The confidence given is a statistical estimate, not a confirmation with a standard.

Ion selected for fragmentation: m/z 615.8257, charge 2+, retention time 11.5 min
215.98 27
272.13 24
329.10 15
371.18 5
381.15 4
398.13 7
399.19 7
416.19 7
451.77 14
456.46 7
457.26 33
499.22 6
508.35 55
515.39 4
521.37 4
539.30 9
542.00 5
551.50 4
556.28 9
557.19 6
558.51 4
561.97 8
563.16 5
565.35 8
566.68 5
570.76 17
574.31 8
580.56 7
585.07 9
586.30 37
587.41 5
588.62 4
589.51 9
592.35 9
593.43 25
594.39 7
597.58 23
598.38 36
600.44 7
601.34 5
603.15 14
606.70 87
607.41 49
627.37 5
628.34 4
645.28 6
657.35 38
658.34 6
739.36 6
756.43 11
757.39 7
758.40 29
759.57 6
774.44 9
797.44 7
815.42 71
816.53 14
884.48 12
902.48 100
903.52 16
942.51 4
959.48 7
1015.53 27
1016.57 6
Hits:
1. TNLSGTAEK(cam)PR, 90%
Mass error: +0.4 ppm; Cleavages seen: 9 of 10; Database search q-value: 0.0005; From protein: Large ribosomal subunit protein uL18 (rplR, A6QJ76); Species: Staphylococcus aureus
Annotation: 272.13 is y2+; 457.26 is y3+; 586.30 is y4+; 657.35 is y5+; 758.40 is y6+; 815.42 is y7+; 902.48 is y8+; 451.77 is y8++; 1015.53 is y9+; 508.35 is y9++; 565.35 is y10++; 215.98 is b2+; 329.10 is b3+; 416.19 is b4+; 574.31 is b6+; 645.28 is b7+; 774.44 is b8+; 959.48 is b9+; 797.44 is y7-H2O+; 884.48 is y8-H2O+; 398.13 is b4-H2O+; 556.28 is b6-H2O+; 627.37 is b7-H2O+; 756.43 is b8-H2O+; 942.51 is b9-NH3+; 606.70 is p-H2O++; 587.41 is y4+ M+1; 658.34 is y5+ M+1; 759.57 is y6+ M+1; 816.53 is y7+ M+1; 903.52 is y8+ M+1; 1016.57 is y9+ M+1

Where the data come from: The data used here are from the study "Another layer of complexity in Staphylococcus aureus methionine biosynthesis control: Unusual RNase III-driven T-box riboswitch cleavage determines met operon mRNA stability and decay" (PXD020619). In terms of species, the sample is from Staphylococcus aureus subsp. aureus str. Newman. Recorded for this sample: strain: Newman; material: cells; medium: chemically defined medium without methionine; treatment: methionine addition after methionine deprivation; dose: 10 mM methionine; time: 240 min after methionine addition; method: Orbitrap Elite, label-free. The digesting enzyme was trypsin. MS2 fragmentation method: CID. Fragment tolerance: 0.5 m/z.